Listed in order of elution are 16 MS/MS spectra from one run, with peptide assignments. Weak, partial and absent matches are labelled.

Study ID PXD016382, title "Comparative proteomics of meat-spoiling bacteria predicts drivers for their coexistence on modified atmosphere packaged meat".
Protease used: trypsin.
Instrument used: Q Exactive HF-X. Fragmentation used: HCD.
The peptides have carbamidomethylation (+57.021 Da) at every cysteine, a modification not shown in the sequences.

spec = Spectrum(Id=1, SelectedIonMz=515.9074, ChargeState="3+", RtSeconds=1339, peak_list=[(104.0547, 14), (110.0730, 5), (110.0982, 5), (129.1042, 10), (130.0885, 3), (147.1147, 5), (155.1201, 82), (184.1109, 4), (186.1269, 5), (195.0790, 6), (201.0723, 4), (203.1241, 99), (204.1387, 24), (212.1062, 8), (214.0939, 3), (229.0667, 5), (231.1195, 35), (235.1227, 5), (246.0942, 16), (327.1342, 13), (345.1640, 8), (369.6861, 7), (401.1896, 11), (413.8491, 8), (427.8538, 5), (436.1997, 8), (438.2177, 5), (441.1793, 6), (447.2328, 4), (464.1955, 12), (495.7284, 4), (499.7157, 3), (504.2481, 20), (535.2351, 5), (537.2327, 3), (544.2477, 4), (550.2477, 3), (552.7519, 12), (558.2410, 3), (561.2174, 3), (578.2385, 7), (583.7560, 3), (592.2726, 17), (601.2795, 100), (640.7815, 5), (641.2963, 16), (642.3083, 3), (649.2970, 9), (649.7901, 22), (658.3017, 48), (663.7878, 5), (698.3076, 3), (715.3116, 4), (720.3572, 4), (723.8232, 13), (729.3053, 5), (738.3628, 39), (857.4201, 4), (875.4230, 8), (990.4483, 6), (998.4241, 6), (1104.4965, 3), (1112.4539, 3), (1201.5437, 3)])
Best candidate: unknown

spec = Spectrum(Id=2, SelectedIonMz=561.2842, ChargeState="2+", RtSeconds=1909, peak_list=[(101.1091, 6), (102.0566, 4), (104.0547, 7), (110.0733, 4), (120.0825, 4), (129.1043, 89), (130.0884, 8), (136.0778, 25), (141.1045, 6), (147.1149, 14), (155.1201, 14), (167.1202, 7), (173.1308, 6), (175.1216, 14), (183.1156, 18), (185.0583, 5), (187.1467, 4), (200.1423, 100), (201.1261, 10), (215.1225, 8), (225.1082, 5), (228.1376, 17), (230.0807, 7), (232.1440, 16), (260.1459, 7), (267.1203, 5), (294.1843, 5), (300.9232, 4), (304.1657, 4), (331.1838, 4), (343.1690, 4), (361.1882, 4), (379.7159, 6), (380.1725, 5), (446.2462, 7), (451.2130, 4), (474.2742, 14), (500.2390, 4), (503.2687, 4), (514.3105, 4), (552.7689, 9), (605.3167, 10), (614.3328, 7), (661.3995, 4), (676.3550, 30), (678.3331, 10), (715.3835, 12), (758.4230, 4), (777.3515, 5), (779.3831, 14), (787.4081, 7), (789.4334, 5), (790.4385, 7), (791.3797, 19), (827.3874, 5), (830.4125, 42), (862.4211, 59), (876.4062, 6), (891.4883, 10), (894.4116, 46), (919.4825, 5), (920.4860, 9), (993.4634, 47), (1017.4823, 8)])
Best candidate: KMDALAESEK
Confidence in the match: tentative, 40%
Also possible: none
Annotated peaks: 101.1091 is a1; 102.0566 is Imm-E; 104.0547 is Imm-M; 129.1043 is y1-H2O; 130.0884 is y1-NH3; 147.1149 is y1; 260.1459 is b2; 552.7689 is parent-NH3^2+; 676.3550 is y6; 862.4211 is y8; 993.4634 is y9

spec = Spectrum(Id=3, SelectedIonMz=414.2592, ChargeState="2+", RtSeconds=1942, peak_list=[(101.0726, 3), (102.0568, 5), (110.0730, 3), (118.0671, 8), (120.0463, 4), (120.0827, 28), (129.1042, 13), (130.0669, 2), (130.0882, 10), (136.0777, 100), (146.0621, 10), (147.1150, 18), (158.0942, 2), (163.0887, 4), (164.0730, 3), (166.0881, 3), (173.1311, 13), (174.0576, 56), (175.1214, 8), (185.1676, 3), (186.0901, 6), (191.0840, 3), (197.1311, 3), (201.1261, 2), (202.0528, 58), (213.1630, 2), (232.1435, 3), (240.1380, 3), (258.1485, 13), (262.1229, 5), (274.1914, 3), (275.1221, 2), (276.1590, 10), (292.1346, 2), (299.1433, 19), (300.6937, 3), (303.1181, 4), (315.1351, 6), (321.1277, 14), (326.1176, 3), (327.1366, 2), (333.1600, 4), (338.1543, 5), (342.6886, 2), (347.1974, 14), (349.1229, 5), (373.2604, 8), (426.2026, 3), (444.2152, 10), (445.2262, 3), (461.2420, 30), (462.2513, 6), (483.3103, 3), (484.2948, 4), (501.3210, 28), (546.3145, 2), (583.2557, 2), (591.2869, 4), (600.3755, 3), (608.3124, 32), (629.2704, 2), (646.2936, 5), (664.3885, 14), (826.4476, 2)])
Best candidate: none found

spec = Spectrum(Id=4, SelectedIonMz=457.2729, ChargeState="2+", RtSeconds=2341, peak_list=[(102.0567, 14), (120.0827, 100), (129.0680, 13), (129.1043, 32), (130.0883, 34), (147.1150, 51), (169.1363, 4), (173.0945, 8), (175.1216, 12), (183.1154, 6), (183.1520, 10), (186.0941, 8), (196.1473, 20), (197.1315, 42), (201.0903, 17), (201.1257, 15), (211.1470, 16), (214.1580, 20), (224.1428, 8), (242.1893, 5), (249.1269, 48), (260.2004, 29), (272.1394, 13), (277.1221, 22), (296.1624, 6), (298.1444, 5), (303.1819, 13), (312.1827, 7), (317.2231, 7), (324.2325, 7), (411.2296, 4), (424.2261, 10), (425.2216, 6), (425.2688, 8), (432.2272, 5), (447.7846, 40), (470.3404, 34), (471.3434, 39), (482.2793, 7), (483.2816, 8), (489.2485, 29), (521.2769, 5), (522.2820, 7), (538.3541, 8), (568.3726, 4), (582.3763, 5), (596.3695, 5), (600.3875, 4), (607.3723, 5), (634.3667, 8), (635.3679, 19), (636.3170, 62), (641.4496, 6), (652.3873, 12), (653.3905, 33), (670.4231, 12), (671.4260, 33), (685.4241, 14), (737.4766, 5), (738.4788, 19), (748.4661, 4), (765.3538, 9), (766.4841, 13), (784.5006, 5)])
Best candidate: EVFLIHR
Confidence in the match: fair, 80%
Also possible: none
Annotated peaks: 102.0567 is a1; 120.0827 is Imm-F; 175.1216 is y1; 201.1257 is a2; 312.1827 is y2; 425.2688 is y3; 538.3541 is y4; 685.4241 is y5; 784.5006 is y6
Probably co-isolated: FEFGEAGR (2+), giving 277.1221 is b2; 303.1819 is y3; 432.2272 is y4; 489.2485 is y5; 636.3170 is y6

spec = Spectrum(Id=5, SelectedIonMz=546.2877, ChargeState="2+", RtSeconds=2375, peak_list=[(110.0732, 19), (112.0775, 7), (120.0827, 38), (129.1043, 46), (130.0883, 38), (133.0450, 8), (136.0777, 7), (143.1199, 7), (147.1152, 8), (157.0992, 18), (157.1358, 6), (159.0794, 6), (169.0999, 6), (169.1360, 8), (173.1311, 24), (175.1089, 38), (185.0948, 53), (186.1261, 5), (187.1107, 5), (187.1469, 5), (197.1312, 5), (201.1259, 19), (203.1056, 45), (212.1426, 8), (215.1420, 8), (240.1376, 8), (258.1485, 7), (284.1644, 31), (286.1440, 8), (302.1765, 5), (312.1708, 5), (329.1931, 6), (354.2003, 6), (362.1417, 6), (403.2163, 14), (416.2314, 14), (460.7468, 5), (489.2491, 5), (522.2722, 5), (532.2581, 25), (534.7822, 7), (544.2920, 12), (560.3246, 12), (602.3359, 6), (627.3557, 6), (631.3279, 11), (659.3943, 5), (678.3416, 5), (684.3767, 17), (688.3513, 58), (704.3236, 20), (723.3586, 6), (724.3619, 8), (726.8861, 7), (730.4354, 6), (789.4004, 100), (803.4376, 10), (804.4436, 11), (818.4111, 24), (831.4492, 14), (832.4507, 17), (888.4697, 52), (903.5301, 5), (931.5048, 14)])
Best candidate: none found

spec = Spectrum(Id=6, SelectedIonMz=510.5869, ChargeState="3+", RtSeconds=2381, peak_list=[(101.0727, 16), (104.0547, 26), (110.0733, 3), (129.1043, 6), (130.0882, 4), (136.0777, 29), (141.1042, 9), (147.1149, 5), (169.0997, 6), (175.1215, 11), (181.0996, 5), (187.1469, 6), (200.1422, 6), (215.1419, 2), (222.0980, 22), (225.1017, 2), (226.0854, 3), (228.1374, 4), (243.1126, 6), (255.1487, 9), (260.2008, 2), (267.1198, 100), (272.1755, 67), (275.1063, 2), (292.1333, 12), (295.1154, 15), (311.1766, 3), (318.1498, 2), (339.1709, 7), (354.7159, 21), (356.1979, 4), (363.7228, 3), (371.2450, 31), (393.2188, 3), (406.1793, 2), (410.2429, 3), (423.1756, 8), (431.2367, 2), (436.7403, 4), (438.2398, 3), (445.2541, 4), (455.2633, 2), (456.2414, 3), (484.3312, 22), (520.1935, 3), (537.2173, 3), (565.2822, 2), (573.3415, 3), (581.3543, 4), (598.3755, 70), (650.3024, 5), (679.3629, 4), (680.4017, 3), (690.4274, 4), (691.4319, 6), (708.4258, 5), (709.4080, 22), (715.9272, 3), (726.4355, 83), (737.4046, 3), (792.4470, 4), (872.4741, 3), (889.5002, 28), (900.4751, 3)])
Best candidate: unidentified

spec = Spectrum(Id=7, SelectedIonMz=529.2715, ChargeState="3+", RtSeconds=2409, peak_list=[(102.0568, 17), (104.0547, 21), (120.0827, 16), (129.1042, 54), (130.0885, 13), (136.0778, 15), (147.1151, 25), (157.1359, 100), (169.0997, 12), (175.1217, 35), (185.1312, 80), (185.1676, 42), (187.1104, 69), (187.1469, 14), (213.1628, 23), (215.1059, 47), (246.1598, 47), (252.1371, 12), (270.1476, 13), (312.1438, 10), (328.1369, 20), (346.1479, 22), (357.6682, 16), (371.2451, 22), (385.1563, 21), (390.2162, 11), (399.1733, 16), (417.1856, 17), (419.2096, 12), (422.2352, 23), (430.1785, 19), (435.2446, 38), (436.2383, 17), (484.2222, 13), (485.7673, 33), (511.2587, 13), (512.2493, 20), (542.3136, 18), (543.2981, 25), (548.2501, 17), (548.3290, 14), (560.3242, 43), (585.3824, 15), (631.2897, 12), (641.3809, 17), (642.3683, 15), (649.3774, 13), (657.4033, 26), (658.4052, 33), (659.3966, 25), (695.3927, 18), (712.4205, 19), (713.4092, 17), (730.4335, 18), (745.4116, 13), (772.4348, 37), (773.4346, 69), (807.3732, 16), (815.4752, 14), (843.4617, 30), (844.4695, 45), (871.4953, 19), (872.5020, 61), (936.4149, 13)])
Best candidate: none found

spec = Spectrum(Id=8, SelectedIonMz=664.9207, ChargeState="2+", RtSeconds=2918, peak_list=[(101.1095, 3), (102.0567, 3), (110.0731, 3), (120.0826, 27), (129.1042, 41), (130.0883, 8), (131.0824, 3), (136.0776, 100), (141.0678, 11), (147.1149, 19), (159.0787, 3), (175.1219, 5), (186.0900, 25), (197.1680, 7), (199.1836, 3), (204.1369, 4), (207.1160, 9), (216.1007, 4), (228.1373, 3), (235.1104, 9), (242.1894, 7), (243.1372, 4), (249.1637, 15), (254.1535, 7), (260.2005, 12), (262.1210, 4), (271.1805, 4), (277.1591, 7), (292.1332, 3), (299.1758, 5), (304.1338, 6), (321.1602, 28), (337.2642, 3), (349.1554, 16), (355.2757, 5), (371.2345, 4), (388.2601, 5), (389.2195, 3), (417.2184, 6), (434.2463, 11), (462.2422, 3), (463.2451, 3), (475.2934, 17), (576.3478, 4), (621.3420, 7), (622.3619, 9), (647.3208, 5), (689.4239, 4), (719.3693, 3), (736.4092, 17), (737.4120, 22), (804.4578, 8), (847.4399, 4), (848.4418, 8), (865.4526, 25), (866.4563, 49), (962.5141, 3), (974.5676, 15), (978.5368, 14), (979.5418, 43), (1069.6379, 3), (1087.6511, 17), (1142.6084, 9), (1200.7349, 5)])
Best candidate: KLIGIDLGGTTIK
Confidence in the match: good, 90%
Also possible: none
Annotated peaks: 101.1095 is a1; 129.1042 is y1-H2O; 130.0883 is y1-NH3; 147.1149 is y1; 242.1894 is b2; 260.2005 is y2; 337.2642 is b3-H2O; 355.2757 is b3; 576.3478 is y6; 689.4239 is y7; 804.4578 is y8; 974.5676 is y10; 1069.6379 is b11; 1087.6511 is y11; 1200.7349 is y12
Probably co-isolated: GGAYLENFSQLK (2+), giving 186.0900 is b3; 349.1554 is b4; 388.2601 is y3; 462.2422 is b5; 475.2934 is y4; 622.3619 is y5; 736.4092 is y6; 865.4526 is y7; 978.5368 is y8

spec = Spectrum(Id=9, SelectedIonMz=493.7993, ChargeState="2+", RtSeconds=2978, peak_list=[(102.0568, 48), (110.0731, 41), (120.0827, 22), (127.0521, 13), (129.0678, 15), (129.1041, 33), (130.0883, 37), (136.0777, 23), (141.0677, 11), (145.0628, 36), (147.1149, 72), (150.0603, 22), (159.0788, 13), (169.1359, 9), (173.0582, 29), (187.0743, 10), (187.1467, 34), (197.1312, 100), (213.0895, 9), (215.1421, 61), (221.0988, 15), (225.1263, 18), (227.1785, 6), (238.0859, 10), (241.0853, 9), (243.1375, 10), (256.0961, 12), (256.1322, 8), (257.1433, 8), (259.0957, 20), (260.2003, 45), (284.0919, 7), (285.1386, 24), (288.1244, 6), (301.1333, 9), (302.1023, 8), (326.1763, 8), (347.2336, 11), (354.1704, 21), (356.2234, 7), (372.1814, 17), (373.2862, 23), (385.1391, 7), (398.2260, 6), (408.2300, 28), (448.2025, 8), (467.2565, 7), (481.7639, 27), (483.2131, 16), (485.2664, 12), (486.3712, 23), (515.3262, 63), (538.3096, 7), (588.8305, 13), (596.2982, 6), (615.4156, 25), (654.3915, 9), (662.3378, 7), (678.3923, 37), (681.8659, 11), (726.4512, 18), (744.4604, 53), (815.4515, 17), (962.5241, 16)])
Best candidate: EIEELLIK
Confidence in the match: firm, 98%
Also possible: none
Annotated peaks: 102.0568 is a1; 129.1041 is y1-H2O; 130.0883 is y1-NH3; 147.1149 is y1; 215.1421 is a2; 225.1263 is b2-H2O; 243.1375 is b2; 260.2003 is y2; 354.1704 is b3-H2O; 356.2234 is int ELL; 372.1814 is b3; 373.2862 is y3; 483.2131 is b4-H2O; 485.2664 is int IEEL; 486.3712 is y4; 596.2982 is b5-H2O; 615.4156 is y5; 726.4512 is y6-H2O; 744.4604 is y6

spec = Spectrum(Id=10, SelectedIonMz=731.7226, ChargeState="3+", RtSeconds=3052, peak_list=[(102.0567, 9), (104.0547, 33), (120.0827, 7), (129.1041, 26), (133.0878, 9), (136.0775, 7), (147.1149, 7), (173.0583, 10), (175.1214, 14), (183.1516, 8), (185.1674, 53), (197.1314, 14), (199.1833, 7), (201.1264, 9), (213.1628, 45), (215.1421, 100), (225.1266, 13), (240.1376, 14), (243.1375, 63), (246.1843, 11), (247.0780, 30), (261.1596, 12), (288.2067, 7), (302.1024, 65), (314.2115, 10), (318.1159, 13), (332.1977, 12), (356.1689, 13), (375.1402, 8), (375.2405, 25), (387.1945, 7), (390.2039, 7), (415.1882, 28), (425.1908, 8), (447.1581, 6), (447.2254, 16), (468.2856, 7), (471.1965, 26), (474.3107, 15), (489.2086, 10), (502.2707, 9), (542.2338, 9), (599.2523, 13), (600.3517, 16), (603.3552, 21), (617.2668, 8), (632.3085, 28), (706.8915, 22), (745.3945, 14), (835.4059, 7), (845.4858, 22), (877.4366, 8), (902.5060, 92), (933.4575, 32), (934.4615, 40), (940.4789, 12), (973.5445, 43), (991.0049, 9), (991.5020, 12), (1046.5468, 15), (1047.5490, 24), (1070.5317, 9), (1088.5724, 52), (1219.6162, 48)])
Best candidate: IVTPLGYEHLGYSYPIEKN
Confidence in the match: good, 85%
Also possible: none
Annotated peaks: 102.0567 is Imm-E; 136.0775 is Imm-Y; 185.1674 is a2; 213.1628 is b2; 261.1596 is y2; 314.2115 is b3; 390.2039 is y3; 745.3945 is y6-H2O; 835.4059 is y14^2+; 940.4789 is y16^2+; 991.0049 is y17^2+; 991.5020 is y17^2+ 13C; 1070.5317 is y9
Probably co-isolated: EIMDAGIEEVSIR (2+), giving 175.1214 is y1; 243.1375 is b2; 288.2067 is y2; 375.2405 is y3; 474.3107 is y4; 489.2086 is b4; 603.3552 is y5; 617.2668 is b6; 845.4858 is y7; 902.5060 is y8; 973.5445 is y9; 1088.5724 is y10; 1219.6162 is y11

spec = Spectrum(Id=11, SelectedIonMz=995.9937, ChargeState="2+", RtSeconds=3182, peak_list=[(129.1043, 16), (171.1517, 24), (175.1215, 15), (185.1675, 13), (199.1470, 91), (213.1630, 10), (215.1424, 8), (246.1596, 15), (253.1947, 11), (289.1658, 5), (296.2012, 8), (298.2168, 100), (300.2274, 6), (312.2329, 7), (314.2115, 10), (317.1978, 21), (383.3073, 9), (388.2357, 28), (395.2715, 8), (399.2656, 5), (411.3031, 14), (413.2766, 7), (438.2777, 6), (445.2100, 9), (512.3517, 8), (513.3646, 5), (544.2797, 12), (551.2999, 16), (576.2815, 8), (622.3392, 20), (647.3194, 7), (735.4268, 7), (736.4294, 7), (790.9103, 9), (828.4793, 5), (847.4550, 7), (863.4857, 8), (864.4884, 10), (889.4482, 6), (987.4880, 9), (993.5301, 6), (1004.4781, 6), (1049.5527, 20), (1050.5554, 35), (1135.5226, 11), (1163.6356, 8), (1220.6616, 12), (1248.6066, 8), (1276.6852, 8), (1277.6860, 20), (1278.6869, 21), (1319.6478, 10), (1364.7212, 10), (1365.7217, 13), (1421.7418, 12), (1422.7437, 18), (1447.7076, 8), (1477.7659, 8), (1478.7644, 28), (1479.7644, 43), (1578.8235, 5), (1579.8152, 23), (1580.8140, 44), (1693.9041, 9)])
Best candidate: SDKNVQALMDELAGTENR
Confidence in the match: good, 90%
Also possible: none
Annotated peaks: 175.1215 is y1; 289.1658 is y2; 445.2100 is b4; 544.2797 is b5; 576.2815 is y5; 647.3194 is y6; 889.4482 is y8; 1004.4781 is y9; 1135.5226 is y10; 1248.6066 is y11; 1319.6478 is y12; 1447.7076 is y13

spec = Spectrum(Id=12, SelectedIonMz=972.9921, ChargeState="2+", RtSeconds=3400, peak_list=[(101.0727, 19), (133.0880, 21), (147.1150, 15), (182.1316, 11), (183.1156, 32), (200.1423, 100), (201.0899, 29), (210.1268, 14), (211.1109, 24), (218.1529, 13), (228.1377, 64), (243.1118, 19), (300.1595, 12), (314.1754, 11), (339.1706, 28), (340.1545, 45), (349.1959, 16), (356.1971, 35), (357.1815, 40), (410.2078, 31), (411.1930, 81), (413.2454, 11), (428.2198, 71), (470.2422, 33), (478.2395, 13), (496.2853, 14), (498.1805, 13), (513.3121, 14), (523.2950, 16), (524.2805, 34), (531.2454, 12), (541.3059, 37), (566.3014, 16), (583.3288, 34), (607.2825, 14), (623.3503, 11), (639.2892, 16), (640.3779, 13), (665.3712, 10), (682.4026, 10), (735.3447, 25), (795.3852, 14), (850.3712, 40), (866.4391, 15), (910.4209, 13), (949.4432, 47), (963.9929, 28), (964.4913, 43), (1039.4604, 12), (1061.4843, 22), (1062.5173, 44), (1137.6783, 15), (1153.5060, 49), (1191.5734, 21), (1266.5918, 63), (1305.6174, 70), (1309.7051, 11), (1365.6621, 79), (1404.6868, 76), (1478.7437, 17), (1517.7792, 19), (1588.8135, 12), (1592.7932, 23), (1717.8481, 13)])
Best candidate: QVEAIVNEIVDQEEMAK
Confidence in the match: good, 90%
Also possible: none
Annotated peaks: 101.0727 is a1; 147.1150 is y1; 200.1423 is a2; 201.0899 is int EA; 210.1268 is b2-H2O; 211.1109 is b2-NH3; 218.1529 is y2; 228.1377 is b2; 300.1595 is int VEA; 314.1754 is int EAI; 339.1706 is b3-H2O; 340.1545 is b3-NH3; 349.1959 is y3; 357.1815 is b3; 410.2078 is b4-H2O; 411.1930 is b4-NH3; 413.2454 is int VEAI; 428.2198 is b4; 478.2395 is y4; 513.3121 is a5; 523.2950 is b5-H2O; 524.2805 is b5-NH3; 541.3059 is b5; 607.2825 is y5; 623.3503 is b6-NH3; 640.3779 is b6; 735.3447 is y6; 850.3712 is y7; 866.4391 is b8-NH3; 949.4432 is y8; 963.9929 is parent-H2O^2+; 964.4913 is parent-NH3^2+; 1191.5734 is y10; 1305.6174 is y11; 1404.6868 is y12; 1517.7792 is y13; 1588.8135 is y14; 1717.8481 is y15

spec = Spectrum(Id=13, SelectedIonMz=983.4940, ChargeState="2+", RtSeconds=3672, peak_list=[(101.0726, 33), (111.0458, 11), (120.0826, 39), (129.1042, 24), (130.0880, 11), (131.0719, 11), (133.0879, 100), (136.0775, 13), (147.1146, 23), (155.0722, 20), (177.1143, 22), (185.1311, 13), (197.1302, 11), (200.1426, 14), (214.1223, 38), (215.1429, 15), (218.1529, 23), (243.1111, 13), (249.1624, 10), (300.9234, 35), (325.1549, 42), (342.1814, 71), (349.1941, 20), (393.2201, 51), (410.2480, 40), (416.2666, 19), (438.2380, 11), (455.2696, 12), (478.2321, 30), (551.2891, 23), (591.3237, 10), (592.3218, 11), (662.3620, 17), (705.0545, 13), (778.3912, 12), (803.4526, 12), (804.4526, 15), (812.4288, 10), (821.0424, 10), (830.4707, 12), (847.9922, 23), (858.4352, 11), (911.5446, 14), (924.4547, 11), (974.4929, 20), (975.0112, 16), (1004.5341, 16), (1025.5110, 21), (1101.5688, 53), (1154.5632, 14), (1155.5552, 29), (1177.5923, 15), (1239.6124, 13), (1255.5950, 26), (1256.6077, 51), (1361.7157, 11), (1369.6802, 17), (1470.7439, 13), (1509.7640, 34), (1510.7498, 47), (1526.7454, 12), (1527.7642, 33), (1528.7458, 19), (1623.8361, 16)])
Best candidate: no peptide assigned

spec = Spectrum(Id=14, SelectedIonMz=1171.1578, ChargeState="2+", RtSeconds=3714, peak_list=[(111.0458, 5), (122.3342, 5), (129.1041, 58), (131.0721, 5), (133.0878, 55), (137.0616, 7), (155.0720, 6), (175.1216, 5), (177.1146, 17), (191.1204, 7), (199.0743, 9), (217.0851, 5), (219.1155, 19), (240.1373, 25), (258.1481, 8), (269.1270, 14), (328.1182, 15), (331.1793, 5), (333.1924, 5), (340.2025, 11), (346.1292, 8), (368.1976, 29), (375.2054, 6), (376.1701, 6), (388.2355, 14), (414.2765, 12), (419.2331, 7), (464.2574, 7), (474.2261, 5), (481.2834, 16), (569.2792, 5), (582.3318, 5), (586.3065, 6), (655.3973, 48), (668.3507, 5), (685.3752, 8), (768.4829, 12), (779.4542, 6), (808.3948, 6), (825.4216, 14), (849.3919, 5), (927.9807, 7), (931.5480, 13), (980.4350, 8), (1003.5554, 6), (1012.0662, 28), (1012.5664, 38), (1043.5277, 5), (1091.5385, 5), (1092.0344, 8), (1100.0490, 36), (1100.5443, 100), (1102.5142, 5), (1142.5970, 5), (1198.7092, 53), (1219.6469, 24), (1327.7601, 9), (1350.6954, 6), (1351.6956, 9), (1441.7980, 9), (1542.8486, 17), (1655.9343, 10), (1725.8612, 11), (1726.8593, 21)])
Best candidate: AFVPGNVITNEPGIYLPGIGGVR with an M+1 precursor
Confidence in the match: good, 90%
Also possible: none
Annotated peaks: 175.1216 is y1; 191.1204 is a2; 219.1155 is b2; 269.1270 is int PGN; 368.1976 is int VPGN; 388.2355 is y4; 481.2834 is int PGNVI; 569.2792 is b6-NH3; 582.3318 is int PGNVIT; 586.3065 is b6; 655.3973 is y7; 668.3507 is b7-NH3; 685.3752 is b7; 768.4829 is y8; 931.5480 is y9; 1003.5554 is y20-NH3^2+; 1012.0662 is y20^2+; 1012.5664 is y20^2+ 13C; 1142.5970 is b11; 1198.7092 is y12; 1327.7601 is y13; 1441.7980 is y14; 1542.8486 is y15; 1655.9343 is y16

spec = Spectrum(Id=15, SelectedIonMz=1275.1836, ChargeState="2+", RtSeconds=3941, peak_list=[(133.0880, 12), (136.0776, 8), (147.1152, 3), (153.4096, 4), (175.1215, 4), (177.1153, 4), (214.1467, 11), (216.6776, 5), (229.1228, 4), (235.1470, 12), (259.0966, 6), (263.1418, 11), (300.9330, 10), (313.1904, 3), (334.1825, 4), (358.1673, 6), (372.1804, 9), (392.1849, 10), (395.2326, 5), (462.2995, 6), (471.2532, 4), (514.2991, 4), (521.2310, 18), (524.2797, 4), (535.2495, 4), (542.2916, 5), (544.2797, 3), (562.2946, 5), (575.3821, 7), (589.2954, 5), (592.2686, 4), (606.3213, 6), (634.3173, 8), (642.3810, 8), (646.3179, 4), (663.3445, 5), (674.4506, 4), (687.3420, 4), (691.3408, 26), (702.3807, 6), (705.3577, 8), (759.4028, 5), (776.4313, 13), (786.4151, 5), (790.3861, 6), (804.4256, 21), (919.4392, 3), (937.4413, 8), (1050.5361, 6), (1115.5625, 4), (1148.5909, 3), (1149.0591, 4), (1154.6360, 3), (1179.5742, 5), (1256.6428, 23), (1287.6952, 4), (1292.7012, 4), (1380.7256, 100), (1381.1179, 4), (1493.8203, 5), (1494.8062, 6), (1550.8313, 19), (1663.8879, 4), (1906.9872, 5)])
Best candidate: none found

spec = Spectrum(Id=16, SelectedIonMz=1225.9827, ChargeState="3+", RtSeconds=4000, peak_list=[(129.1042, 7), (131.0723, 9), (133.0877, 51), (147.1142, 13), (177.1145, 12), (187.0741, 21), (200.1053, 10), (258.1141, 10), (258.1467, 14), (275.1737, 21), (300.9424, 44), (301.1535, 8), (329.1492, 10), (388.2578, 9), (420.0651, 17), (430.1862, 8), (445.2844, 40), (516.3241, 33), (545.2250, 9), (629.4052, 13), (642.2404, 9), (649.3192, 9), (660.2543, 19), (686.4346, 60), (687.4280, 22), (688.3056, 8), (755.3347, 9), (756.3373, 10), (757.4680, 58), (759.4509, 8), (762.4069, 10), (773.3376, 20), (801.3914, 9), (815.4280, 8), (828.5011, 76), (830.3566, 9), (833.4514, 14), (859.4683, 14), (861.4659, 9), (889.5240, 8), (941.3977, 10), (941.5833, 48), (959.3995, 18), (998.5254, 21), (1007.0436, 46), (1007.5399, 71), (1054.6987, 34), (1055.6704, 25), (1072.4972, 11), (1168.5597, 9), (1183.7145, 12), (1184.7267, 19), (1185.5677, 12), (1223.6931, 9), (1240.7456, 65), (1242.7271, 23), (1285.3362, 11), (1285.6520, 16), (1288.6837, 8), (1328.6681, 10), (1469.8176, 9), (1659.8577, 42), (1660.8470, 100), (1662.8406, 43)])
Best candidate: not identified